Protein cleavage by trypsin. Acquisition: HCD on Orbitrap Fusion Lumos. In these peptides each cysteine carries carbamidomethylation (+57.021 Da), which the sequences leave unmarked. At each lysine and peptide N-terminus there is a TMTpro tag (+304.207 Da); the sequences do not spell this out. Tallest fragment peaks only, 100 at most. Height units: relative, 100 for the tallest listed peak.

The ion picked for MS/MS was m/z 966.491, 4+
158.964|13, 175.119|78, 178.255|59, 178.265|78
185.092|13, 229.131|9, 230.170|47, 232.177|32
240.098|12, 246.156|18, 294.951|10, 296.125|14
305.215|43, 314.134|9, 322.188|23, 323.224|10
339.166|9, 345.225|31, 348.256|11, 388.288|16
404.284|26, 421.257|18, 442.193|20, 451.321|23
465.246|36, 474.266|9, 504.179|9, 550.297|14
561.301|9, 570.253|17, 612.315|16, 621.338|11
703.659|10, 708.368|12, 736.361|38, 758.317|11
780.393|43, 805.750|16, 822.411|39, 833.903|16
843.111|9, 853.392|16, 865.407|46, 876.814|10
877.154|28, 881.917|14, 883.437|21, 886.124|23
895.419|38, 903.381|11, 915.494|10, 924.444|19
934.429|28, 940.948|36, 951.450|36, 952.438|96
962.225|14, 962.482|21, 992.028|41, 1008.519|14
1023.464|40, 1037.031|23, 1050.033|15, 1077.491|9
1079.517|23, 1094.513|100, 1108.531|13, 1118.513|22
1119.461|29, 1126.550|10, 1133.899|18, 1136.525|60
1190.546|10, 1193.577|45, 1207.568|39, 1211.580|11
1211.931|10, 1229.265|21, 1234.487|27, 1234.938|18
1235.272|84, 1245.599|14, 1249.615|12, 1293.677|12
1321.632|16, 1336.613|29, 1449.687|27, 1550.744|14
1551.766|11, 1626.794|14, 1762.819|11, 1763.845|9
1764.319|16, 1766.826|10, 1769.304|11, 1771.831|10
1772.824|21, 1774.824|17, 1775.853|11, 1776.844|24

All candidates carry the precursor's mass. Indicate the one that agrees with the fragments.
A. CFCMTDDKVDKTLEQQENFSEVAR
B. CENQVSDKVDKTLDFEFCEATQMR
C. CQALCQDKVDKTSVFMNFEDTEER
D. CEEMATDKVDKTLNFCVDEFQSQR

A
Matching b and y ions: 26 for A, 2 for B, 2 for C and 2 for D.

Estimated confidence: 99%
Assigned peaks: {"y1": 175.12, "y2": 246.16, "y3": 345.23, "y4": 474.27, "y5": 561.30, "y6": 708.37, "y7": 822.41, "y8": 951.45, "y9": 1079.52, "y10": 1207.57, "y11": 1336.61, "y12": 1449.69, "y13": 1550.74, "y14(2+)": 992.03, "y17(3+)": 877.15, "y18(3+)": 915.49, "b1": 465.25, "b2": 612.32, "b4": 903.38, "b6": 1119.46, "b7": 1234.49, "b8(2+)": 833.90, "b9(2+)": 883.44, "b10(2+)": 940.95, "b13(3+)": 843.11, "b14(3+)": 886.12, "y2-NH3": 229.13, "y8-NH3": 934.43, "y10-NH3": 1190.55, "p-NH3(4+)": 962.23, "whole tag": 305.22, "p-NH3(4+) iso1": 962.48}
Probable co-eluting peptide: VGCDESPSPSEQQVAQDTEEVFR, 3+, precursor 966.79. Ions: y2 322.19, y3 421.26, y4 550.30, b3 621.34, b4 736.36, y6 780.39, b5 865.41, y7 895.42, b6 952.44, y9 1094.51, b8 1136.53, y10 1193.58, y11 1321.63, y15 1762.82